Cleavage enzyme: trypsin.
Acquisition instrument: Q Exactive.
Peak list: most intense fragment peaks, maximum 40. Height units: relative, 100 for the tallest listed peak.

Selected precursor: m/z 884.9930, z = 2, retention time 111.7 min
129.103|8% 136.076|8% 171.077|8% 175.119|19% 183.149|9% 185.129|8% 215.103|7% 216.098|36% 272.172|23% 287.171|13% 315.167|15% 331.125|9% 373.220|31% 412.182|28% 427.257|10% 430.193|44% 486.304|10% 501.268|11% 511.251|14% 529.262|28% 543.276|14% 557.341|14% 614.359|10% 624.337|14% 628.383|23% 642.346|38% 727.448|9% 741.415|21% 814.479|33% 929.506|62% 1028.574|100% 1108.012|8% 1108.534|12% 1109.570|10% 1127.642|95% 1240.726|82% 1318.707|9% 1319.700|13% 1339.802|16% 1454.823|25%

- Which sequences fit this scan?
  SGAVDVLVVDSVAALTPR - 99%

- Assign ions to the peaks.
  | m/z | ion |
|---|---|
| 175.119 | y1+ |
| 185.129 | int(AL) |
| 215.103 | int(VD) |
| 216.098 | b3+ |
| 272.172 | y2+ |
| 287.171 | a4+ |
| 315.167 | b4+ |
| 373.220 | y3+ |
| 412.182 | b5-H2O+ |
| 427.257 | int(VDVL) |
| 430.193 | b5+ |
| 486.304 | y4+ |
| 501.268 | a6+ |
| 511.251 | b6-H2O+ |
| 529.262 | b6+ |
| 557.341 | y5+ |
| 624.337 | b7-H2O+ |
| 628.383 | y6+ |
| 642.346 | b7+ |
| 727.448 | y7+ |
| 741.415 | b8+ |
| 814.479 | y8+ |
| 929.506 | y9+ |
| 1028.574 | y10+ |
| 1127.642 | y11+ |
| 1240.726 | y12+ |
| 1339.802 | y13+ |
| 1454.823 | y14+ |

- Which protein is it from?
  Protein RecA (recA, A0A9W6LQD6, Methylocystis echinoides), residues 146 to 163 (other genes whose proteins hold it: 1).

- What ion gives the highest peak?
  m/z 1028.574 represents y10+, namely the last 10 residues (VDSVAALTPR), charge 1+.

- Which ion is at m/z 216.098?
  The annotation at m/z 216.098 is b3+, which stands for the first 3 residues (SGA), charge 1+.

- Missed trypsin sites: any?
  No, none.